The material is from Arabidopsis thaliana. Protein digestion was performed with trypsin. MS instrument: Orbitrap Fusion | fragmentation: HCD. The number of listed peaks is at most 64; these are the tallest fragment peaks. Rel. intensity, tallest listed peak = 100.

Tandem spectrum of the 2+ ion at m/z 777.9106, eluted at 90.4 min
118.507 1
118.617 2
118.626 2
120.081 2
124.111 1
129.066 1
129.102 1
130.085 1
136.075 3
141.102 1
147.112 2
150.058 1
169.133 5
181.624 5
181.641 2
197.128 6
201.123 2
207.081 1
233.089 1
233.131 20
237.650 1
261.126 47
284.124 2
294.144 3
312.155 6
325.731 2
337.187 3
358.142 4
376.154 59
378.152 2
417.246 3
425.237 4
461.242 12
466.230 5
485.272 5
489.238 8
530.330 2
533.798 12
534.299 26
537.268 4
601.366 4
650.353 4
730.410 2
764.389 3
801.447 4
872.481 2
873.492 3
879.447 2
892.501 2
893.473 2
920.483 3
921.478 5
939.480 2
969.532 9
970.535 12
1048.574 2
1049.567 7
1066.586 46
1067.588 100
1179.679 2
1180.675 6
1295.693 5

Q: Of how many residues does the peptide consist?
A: Peptide length = 15 residues.

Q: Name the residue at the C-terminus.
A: Lysine, written K.

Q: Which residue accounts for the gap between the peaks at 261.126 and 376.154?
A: Subtraction gives 115.028, which matches the residue mass of aspartate (D) (115.027).

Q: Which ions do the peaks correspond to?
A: b3 376.154; b2 261.126; y11 1066.586; a2 233.131; a4 461.242; y11^2+ 533.798; y10 969.532; b4 489.238; y11-NH3 1049.567; b2-CH4SO 197.128; b3-CH4SO 312.155; internal PPAAE 466.230; y10^2+ 485.272; internal PPAAEA 537.268; y6 601.366; y8 801.447; b3-H2O 358.142; b4-CH4SO 425.237; y4 417.246; internal PPAA 337.187; y11-H2O 1048.574; y7 730.410; y9 872.481; y12 1179.679; y1 147.112; y5 530.330; y1-H2O 129.102; y1-NH3 130.085

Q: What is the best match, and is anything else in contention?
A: M(ox)LDIPPAAEALNGVK 99%

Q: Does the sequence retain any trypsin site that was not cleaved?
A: None.